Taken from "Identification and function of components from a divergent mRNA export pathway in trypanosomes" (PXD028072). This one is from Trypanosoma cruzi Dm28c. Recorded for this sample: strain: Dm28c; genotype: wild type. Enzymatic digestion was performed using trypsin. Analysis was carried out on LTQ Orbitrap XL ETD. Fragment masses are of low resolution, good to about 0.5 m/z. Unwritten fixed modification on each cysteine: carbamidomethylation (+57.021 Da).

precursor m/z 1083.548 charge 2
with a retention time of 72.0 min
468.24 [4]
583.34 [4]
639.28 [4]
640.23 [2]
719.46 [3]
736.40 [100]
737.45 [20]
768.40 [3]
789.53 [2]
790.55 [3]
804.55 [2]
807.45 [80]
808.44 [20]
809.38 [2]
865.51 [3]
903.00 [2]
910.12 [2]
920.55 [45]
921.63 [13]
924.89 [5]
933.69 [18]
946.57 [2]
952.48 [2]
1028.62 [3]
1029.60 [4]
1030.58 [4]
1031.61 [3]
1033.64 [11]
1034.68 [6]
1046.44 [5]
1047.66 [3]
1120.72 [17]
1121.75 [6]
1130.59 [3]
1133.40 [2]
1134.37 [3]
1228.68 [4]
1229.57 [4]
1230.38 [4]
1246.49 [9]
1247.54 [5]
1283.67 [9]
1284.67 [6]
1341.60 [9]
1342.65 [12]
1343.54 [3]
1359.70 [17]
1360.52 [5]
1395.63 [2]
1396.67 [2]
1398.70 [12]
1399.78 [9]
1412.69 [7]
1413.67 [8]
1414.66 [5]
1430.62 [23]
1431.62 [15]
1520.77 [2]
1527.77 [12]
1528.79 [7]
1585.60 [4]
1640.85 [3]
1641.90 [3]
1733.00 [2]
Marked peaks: 736.40 y(6), 807.45 y(7), 920.55 y(8), 1033.64 y(9), 1120.72 y(10), 1283.67 y(11), 1398.70 y(12), 1640.85 y(14), 933.69 y(16) 2+, 768.40 b(7), 1046.44 b(9), 1133.40 b(10), 1246.49 b(11), 1359.70 b(12), 1430.62 b(13), 719.46 y(6)-NH3, 865.51 b(8)-H2O, 1228.68 b(11)-H2O, 1341.60 b(12)-H2O, 1342.65 b(12)-NH3, 1412.69 b(13)-H2O, 1413.67 b(13)-NH3, 1527.77 y(13) or b(14), 737.45 y(6) isotope, 808.44 y(7) isotope, 921.63 y(8) isotope, 1034.68 y(9) isotope, 1121.75 y(10) isotope, 1247.54 b(11) isotope, 1284.67 y(11) isotope, 1343.54 b(12)-NH3 isotope, 1360.52 b(12) isotope, 1399.78 y(12) isotope, 1414.66 b(13)-NH3 isotope, 1431.62 b(13) isotope, 1641.90 y(14) isotope
Sequences that fit:
#1 GNEPQIEDYSIIAPGFFIR (0.99)
Modifications: none; Chemical formula: C100H148N24O30; Monoisotopic mass: 2165.0793 Da; Cleavages seen: 9 of 18; Protein: ABC transporter (TCDM_08166, V5D8T8); Species: Trypanosoma cruzi; Measured neutral mass: 2165.081 Da